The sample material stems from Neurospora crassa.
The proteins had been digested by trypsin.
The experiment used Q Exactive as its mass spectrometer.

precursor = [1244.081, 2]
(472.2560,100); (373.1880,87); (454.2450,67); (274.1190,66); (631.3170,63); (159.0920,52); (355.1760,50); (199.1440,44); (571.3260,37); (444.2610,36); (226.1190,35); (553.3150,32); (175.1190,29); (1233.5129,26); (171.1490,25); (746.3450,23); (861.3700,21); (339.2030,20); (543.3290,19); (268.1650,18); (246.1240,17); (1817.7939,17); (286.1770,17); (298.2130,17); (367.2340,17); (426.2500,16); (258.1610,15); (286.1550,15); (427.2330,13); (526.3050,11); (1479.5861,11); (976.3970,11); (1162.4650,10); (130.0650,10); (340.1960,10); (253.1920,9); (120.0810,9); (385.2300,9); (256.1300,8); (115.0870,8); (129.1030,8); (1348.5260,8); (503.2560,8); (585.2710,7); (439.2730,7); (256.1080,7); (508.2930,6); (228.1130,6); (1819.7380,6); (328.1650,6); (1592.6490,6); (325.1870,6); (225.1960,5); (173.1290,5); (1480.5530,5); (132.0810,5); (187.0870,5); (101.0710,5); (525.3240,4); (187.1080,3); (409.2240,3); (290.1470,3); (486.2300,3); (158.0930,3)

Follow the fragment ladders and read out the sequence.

The precursor has m/z 1244.081 and charge 2+, which gives a neutral mass of 2486.147 Da.

From a start of water plus a proton (19.018), the y ions read from the C-terminal end:
y1 175.1190: +156.1012 = R
y2 290.1470: +115.0280 = D
y4 503.2560: +213.1090 = possibly G + R, or N + V
y(n) 631.3170: +128.0610 = possibly Q, or A + G
y(n) 746.3450: +115.0280 = D
y(n) 861.3700: +115.0250 = D
y(n) 976.3970: +115.0270 = D
y(n) 1162.4650: +186.0680 = W
y(n) 1233.5129: +71.0479 = A
y(n) 1348.5260: +115.0131 = D
y(n) 1479.5861: +131.0601 = M
y(n) 1817.7939: +338.2078 = a gap that this step does not resolve
From: last y ion; to: whole peptide (MH+); difference: 669.36 = a gap that this step does not resolve

Stepping through the b ions from the N-terminus, beginning from a proton (1.007):
b2 199.1440: +198.1367 = a mass that would fit V + V
b3 286.1770: +87.0330 = S
b4 472.2560: +186.0790 = W
b5 571.3260: +99.0700 = V

Between the cleavages of b 571.3260 and y 1817.7939, by the precursor mass: 99.04 = V

These singly charged ions give only part of the sequence: (198.1367 Da)SWVV(338.2078 Da)MDAWDDD(128.0610 Da)(213.1090 Da)DR.

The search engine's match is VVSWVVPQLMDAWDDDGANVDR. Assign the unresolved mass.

The gap of 198.1367 is VV, calculated 198.137.
The gap of 338.2078 is PQL, calculated 338.195.
The gap of 128.0610 is GA, calculated 128.059.
The gap of 213.1090 is NV, calculated 213.111.
Its calculated mass is 2486.154 Da, and the precursor gives 2486.147.

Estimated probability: 99%
Peaks accounted for: 101.0710 (Imm-Q), 158.0930 (y(1)-NH3), 159.0920 (Imm-W), 171.1490 (a(2)), 175.1190 (y(1)), 187.1080 (internal VS), 199.1440 (b(2)), 226.1190 (internal PQ), 246.1240 (internal SW-CO), 256.1080 (internal SW-H2O), 258.1610 (internal WV-CO), 268.1650 (b(3)-H2O), 274.1190 (internal SW), 286.1550 (internal WV), 286.1770 (b(3)), 290.1470 (y(2)), 325.1870 (internal VPQ), 339.2030 (internal PQL), 355.1760 (internal VSW-H2O), 373.1880 (internal VSW), 444.2610 (a(4)), 454.2450 (b(4)-H2O), 472.2560 (b(4)), 486.2300 (y(4)-NH3), 503.2560 (y(4)), 543.3290 (a(5)), 553.3150 (b(5)-H2O), 571.3260 (b(5)), 585.2710 (internal PQLMD), 631.3170 (y(6)), 746.3450 (y(7)), 861.3700 (y(8)), 976.3970 (y(9)), 1162.4650 (y(10)), 1233.5129 (y(11)), 1348.5260 (y(12)), 1479.5861 (y(13)), 1592.6490 (y(14)), 1817.7939 (y(16))